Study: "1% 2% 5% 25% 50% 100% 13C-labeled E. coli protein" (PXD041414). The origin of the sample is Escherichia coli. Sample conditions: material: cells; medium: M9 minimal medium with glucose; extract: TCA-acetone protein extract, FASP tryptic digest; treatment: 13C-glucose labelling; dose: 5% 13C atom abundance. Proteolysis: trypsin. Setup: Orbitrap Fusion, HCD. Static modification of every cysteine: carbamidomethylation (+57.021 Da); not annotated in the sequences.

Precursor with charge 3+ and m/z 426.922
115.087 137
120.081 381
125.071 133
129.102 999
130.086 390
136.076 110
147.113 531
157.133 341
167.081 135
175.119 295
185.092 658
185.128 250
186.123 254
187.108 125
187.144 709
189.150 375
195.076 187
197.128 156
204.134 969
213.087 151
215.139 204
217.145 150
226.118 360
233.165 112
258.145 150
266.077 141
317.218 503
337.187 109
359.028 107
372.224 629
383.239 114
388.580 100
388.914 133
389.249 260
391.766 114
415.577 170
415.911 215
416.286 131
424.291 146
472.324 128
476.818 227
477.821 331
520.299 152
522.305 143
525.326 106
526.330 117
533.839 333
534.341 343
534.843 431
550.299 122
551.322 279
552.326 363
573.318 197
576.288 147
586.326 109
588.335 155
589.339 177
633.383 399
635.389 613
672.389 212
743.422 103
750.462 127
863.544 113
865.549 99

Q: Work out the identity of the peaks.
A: 129.102 y1-H2O | 130.086 y1-NH3 | 147.113 y1 | 185.092 a2 | 186.123 y2-H2O | 187.108 y2-NH3 | 195.076 b2-H2O | 204.134 y2 | 213.087 b2 | 317.218 y3 | 388.580 y11+++ | 388.914 y11+++ isotope | 391.766 y7++ | 416.286 y4 | 476.818 y9++ | 525.326 y10-NH3++ | 533.839 y10++ | 534.341 y10++ isotope | 534.843 y10++ 2nd isotope

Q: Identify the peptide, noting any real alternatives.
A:
- DPNGIRPLVLGK (secure, 99%)